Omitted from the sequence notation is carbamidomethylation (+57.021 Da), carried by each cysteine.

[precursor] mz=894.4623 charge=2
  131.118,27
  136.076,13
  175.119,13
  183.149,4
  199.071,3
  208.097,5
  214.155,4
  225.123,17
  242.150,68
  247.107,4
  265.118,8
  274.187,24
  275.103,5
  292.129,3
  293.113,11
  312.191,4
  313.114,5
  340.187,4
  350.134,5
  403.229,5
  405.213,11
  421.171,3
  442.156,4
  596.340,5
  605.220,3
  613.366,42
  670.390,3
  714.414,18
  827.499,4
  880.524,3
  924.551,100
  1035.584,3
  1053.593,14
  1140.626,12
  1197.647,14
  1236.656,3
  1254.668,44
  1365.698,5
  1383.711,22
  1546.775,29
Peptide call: LQYEGGSEPITPIEVR (confidence 99%)
Error: -0.0 ppm
Explained intensity: 89%
Backbone bonds with an ion: 13 of 15
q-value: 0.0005
Residues whose order the peaks leave open: L1-Q2, P12-I13
Peak identities:
  131.118,27 [?]
  136.076,13 [imm(Y)]
  175.119,13 [y1]
  183.149,4 [?]
  199.071,3 [?]
  208.097,5 [?]
  214.155,4 [a2]
  225.123,17 [b2-NH3]
  242.150,68 [b2]
  247.107,4 [?]
  265.118,8 [internal-YE-CO]
  274.187,24 [y2]
  275.103,5 [internal-YE-H2O]
  292.129,3 [internal-QY]
  293.113,11 [internal-YE]
  312.191,4 [internal-PIT]
  313.114,5 [?]
  340.187,4 [internal-EPI]
  350.134,5 [internal-YEG]
  403.229,5 [y3]
  405.213,11 [b3]
  421.171,3 [internal-QYE]
  442.156,4 [?]
  596.340,5 [y5-NH3]
  605.220,3 [?]
  613.366,42 [y5]
  670.390,3 [?]
  714.414,18 [y6]
  827.499,4 [y7]
  880.524,3 [?]
  924.551,100 [y8]
  1035.584,3 [y9-H2O]
  1053.593,14 [y9]
  1140.626,12 [y10]
  1197.647,14 [y11]
  1236.656,3 [y12-H2O]
  1254.668,44 [y12]
  1365.698,5 [y13-H2O]
  1383.711,22 [y13]
  1546.775,29 [y14]

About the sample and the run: Species listed for the study: Spodoptera frugiperda and Trichoplusia ni. Recorded for this sample: strain: Sf21; material: cells; extract: tryptic peptides, high pH reversed-phase prefractionated; method: MaxQuant Andromeda peak list, HCD FTMS. The protein sample was treated with trypsin for digestion. Multiply charged fragments may be listed at their singly charged m/z, since the data were charge-deconvoluted.